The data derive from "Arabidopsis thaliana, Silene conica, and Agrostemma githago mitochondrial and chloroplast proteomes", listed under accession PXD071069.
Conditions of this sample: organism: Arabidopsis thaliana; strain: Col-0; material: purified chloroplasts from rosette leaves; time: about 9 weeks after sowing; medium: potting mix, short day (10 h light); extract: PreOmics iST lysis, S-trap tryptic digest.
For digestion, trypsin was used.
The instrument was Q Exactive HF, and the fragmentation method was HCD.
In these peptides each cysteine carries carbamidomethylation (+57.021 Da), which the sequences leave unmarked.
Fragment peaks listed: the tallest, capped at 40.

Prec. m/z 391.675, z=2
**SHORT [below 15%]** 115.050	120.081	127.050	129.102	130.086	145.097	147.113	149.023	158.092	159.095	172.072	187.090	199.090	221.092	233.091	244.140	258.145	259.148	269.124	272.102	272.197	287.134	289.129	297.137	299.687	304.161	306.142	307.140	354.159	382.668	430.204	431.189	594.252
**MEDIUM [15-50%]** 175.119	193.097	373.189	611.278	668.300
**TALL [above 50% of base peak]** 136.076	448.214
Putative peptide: GGGYGSER - almost certain, 98%
Molecular formula: C31H47N11O13; Theoretical neutral mass: 781.3355 Da; Backbone bonds with an ion: 5 of 7; Residues whose order the peaks leave open: G5-S6
Fragment assignments: 448.214: y4+; 136.076: imm. Y; 193.097: int. GY-CO; 175.119: y1+; 611.278: y5+; 668.300: y6+; 115.050: b2+; 172.072: b3+; 306.142: y5++; 430.204: y4-H2O+; 304.161: y2+; 382.668: precursor-H2O++; 221.092: int. GY; 297.137: y5-H2O++; 287.134: y2-NH3+; 431.189: y4-NH3+; 354.159: y7-H2O++; 594.252: y5-NH3+; 158.092: y1-NH3+